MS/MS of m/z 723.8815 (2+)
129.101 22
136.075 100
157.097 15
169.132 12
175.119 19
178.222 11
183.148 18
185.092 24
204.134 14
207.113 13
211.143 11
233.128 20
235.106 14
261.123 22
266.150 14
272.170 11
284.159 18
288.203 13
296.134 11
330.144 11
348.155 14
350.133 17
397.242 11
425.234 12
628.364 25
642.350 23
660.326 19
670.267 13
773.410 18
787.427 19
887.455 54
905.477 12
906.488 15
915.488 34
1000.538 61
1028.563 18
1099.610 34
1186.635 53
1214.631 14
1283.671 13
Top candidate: YPSVLNLNEELR
Reliability: confident
Modified residues: none
Molecular formula: C64H103N17O21
Matched intensity: 66%
Backbone bonds with an ion: 9 of 11
From protein: Disheveled-associated activator of morphogenesis 1 (DAAM1, Q9Y4D1)
Taxon: Homo sapiens
Residues whose order the peaks leave open: N8-E10
Annotation:
  175.119 y1
  288.203 y2
  660.326 y5
  773.410 y6
  887.455 y7
  1000.538 y8
  1099.610 y9
  1186.635 y10
  1283.671 y11
  642.350 y11²⁺
  261.123 b2
  348.155 b3
  787.427 b7
  330.144 b3-H2O
  233.128 a2
  157.097 int. PS-CO
  185.092 int. PS
  266.150 int. PSV-H2O
  284.159 int. PSV
  397.242 int. PSVL
  136.075 immonium Y

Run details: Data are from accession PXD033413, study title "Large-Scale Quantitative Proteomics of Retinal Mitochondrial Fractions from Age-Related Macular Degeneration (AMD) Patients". The sample comes from Homo sapiens. Recorded for this sample: material: retinal pigment epithelium, organelle-enriched fraction; clinical group: early AMD (Minnesota Grading System stage 2). Protease used: trypsin. The mass spectrometer used for acquisition was Orbitrap Fusion Lumos.